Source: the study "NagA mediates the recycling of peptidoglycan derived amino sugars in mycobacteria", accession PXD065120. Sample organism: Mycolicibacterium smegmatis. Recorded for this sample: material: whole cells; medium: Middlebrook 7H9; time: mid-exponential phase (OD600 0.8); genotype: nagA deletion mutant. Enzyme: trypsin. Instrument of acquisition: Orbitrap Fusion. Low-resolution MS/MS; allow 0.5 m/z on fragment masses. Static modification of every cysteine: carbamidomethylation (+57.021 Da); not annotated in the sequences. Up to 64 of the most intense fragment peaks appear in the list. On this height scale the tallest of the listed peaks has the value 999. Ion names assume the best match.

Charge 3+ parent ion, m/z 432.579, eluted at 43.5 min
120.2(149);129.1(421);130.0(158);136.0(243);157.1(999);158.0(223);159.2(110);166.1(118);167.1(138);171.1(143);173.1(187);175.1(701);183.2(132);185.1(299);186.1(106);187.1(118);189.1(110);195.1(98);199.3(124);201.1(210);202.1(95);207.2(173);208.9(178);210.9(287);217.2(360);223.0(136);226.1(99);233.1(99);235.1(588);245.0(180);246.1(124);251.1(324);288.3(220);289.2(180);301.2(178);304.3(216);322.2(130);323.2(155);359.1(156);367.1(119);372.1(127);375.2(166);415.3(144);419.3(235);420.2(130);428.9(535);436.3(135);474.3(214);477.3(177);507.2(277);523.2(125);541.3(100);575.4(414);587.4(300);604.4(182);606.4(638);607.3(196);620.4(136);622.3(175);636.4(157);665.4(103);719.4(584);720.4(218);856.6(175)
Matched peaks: 175.1 (y1), 436.3 (y3), 507.2 (y4), 606.4 (y5), 719.4 (y6), 428.9 (y7++), 477.3 (y8++), 185.1 (b2), 167.1 (b2-H2O), 157.1 (y1-H2O or a2), 607.3 (y5 M+1), 720.4 (y6 M+1)
Candidates, best first:
1. AIASPHLVAFNR: 99%
PTMs: none; Theoretical neutral mass: 1294.7146 Da; Intensity explained: 34%; Cleavages seen: 8 of 11; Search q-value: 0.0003; Observed mass: 1294.715 Da